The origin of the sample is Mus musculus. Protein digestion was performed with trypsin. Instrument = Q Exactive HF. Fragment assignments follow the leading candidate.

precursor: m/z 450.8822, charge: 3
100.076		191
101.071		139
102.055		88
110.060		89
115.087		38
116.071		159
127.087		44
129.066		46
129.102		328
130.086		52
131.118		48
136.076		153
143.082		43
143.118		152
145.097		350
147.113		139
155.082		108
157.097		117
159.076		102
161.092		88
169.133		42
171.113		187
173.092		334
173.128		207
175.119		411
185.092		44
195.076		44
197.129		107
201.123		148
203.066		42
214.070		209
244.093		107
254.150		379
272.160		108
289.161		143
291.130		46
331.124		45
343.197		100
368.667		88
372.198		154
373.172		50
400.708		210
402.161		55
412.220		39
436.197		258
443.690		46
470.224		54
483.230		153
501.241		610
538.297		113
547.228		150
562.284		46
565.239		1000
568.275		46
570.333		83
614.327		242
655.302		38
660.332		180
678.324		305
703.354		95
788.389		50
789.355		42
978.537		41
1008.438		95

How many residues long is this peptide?
12 residues.

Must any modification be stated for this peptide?
Yes, list oxidation on M10.

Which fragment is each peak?
175.119 [y(1)], 289.161 [y(2)], 436.197 [y(3)], 565.239 [y(4)], 678.324 [y(5)], 1008.438 [y(8)], 173.092 [b(2)], 272.160 [b(3)], 343.197 [b(4)], 372.198 [y(3)-CH4SO], 501.241 [y(4)-CH4SO], 547.228 [y(4)-H2O], 614.327 [y(5)-CH4SO], 789.355 [y(6)-NH3], 155.082 [b(2)-H2O], 254.150 [b(3)-H2O], 412.220 [b(5)-H2O], 655.302 [b(7)-H2O], 145.097 [a(2)], 143.118 [int. VA-CO], 159.076 [int. AS], 171.113 [int. VA], 173.128 [int. TV-CO], 201.123 [int. TV], 203.066 [int. SD], 244.093 [int. DQ], 331.124 [int. SDQ], 373.172 [int. VASD], 402.161 [int. ASDQ], 101.071 [immonium Q], 102.055 [immonium E]

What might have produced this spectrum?
ATVASDQIEM[Oxidation]NR
Est. probability: 99%

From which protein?
Cytospin-A (Specc1l, Q2KN98), residues 568 to 579.

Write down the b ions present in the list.
b2, b3 and b4.

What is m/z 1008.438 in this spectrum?
It is y(8) at m/z 1008.438: the last 8 residues (SDQIEMNR), charge 1+.

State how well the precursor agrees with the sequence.
Calc. m/z 450.8821, error +0.2 ppm.